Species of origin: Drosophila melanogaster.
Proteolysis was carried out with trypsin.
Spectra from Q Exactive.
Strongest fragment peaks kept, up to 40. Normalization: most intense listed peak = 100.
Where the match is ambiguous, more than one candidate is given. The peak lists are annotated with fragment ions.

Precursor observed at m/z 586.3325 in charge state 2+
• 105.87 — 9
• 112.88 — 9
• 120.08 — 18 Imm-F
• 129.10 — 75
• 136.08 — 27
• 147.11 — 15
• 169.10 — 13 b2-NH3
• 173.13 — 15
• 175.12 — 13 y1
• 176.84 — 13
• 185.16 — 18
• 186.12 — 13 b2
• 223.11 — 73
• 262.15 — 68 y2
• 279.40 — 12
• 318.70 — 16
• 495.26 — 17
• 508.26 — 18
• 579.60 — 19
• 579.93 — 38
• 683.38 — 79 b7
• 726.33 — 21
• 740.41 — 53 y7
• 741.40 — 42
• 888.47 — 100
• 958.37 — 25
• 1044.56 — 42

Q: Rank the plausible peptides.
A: {"KGVFGPPLNSR": "almost certain, 99%"}

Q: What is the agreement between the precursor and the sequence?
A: Compared with the calculated m/z (586.3327), the error amounts to -0.4 ppm.

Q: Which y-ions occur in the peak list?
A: y1, y2 and y7.